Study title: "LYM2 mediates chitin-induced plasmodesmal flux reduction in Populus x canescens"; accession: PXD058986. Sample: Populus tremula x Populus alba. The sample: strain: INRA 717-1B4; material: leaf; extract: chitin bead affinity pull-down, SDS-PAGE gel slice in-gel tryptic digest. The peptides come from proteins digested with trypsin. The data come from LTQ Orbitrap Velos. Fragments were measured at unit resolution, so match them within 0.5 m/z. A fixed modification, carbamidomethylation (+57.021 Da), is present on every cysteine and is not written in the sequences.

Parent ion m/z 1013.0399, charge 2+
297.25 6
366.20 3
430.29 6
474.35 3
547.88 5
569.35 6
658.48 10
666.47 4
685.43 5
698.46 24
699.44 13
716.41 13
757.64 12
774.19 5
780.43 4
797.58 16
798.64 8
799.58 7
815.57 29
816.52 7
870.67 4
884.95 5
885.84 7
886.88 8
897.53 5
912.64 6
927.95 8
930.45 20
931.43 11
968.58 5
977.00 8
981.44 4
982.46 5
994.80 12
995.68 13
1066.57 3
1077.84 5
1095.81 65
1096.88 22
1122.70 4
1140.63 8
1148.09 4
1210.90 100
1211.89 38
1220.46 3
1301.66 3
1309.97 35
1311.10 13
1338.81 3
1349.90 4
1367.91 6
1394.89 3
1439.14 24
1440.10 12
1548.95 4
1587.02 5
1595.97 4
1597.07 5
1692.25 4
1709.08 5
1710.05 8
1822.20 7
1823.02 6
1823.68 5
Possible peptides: {"EIESQEVDPIQVDLLLGK": 0.99}
Formula: C89H149N21O32; Theoretical neutral mass: 2024.0678 Da; Error: -1.2 ppm; Bonds covered: 10 of 17; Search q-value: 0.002
Peak labels:
mz,ion
430.29,y4
658.48,y6
757.64,y7
885.84,y8
1095.81,y10
1210.90,y11
1309.97,y12
1439.14,y13
716.41,b6
815.57,b7
930.45,b8
1140.63,b10
1367.91,b12
1595.97,b14
1709.08,b15
1822.20,b16
1077.84,y10-H2O
1548.95,y14-H2O
569.35,b5-H2O
698.46,b6-H2O
797.58,b7-H2O
912.64,b8-H2O
1122.70,b10-H2O
1349.90,b12-H2O
816.52,b7 13C
931.43,b8 13C
1096.88,y10 13C
1211.89,y11 13C
1311.10,y12 13C
1440.10,y13 13C
1597.07,b14 13C
1823.02,b16 13C